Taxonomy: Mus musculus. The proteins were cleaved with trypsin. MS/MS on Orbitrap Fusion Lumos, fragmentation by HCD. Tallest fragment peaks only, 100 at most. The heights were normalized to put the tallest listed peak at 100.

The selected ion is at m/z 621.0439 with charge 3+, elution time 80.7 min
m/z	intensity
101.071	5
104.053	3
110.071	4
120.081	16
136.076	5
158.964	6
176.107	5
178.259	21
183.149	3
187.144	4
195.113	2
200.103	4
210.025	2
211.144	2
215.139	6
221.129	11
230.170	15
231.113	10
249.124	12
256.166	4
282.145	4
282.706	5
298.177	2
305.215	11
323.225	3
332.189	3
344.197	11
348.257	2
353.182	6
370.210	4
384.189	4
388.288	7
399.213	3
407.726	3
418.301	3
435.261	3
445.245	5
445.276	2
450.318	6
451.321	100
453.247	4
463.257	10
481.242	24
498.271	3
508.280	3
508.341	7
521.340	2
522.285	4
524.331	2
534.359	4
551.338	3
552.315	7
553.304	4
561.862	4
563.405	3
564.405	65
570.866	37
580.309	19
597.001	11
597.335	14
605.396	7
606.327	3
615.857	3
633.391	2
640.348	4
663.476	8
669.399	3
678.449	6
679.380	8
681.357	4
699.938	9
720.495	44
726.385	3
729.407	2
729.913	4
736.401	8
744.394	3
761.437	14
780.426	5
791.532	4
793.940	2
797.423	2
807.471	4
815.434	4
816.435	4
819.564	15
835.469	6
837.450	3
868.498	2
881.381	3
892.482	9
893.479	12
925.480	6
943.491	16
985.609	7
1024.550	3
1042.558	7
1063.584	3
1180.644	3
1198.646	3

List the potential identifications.
FTITPPSAQVVGVLK[+304.2071]
Certainty: 99%

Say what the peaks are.
y1 at 451.321; y2 at 564.405; y4 at 720.495; int PPSAQ at 481.242; int PPSAQV at 580.309; b9 at 943.491; immonium F at 120.081; y5 at 819.564; b2 at 249.124; intact tag at 305.215; a2 at 221.129; b3-18 at 344.197; b4 at 463.257; b2-18 at 231.113; y11^2 at 699.938; y3 at 663.476; b10 at 1042.558; int TI at 215.139; b9-18 at 925.480; int PPSA at 353.182; immonium Q at 101.071; b4-18 at 445.245; y2^2 at 282.706; int PPS at 282.145; int TI-28 at 187.144; int PSAQ at 384.189; b8 at 815.434; int AQ at 200.103; int VVG at 256.166; b12 at 1198.646; b10-18 at 1024.550; b7-18 at 726.385; b7 at 744.394; a4 at 435.261; b12-18 at 1180.644; int PP at 195.113; b8-18 at 797.423

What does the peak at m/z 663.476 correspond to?
Peak m/z 663.476 -> y3: the last 3 residues (VLK), charge 1+.

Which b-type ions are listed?
b2, b4, b7, b8, b9, b10 and b12.

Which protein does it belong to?
F-actin-capping protein subunit alpha-1 (Capza1, P47753), residues 179 to 193.